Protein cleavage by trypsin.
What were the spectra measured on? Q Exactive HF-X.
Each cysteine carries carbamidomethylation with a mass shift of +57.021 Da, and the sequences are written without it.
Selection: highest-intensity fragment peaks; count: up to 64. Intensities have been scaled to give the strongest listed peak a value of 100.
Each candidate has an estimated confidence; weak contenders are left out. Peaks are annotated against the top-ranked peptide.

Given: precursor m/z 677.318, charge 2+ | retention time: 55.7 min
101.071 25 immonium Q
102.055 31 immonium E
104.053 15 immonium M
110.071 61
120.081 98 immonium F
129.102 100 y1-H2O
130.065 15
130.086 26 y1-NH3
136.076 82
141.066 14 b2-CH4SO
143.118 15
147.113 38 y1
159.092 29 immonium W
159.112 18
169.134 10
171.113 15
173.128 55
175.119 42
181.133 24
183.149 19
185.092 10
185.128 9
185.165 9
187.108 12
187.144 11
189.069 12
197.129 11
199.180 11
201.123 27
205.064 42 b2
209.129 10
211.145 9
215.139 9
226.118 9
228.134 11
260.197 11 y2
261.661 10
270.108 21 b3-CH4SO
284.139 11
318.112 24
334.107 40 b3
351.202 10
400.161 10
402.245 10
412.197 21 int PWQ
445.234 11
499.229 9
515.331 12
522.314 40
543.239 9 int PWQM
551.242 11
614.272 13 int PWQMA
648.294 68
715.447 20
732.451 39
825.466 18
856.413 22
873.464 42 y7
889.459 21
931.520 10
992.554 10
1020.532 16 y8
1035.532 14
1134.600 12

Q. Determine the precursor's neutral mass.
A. Evaluating 2 × (m/z − 1.00728) gives 1352.621 Da.

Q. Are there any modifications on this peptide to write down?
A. Yes, the peptide carries oxidation on M1.

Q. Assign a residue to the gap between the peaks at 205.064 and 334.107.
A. With a residue mass of 129.043, glutamate (E) matches the gap of 129.043.

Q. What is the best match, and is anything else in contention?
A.
#1 M(+15.99)GEFPWQMAIK - 95%

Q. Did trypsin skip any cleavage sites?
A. None.